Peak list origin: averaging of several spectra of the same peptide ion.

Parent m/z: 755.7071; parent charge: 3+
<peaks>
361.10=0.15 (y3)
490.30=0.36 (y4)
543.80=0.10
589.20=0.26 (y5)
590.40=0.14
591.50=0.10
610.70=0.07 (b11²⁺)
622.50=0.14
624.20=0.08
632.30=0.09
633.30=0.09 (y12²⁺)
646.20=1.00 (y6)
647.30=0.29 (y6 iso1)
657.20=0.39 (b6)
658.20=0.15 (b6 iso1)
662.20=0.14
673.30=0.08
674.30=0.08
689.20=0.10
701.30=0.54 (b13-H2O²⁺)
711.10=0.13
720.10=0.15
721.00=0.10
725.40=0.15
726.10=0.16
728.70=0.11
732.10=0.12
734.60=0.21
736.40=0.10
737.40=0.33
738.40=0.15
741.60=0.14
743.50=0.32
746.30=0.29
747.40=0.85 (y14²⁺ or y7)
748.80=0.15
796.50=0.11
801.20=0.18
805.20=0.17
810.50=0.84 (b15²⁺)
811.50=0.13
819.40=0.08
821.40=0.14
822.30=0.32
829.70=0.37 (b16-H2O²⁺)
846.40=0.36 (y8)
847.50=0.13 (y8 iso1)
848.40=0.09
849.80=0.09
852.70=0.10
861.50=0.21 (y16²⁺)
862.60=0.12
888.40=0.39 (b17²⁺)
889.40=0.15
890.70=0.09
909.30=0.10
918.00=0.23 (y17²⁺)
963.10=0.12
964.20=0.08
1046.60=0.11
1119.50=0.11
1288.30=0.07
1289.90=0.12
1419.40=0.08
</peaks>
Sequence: ADMILLDDNFASIVTGVEEGR (confidence 99%)
PTMs: none
Elemental formula: C97H157N25O35S
Share of listed intensity explained: 52%
Bond coverage: 10 of 20

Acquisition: Organism(s): Rattus norvegicus. MS2 fragmentation method: CID. Fragment masses are of low resolution, good to about 0.5 m/z.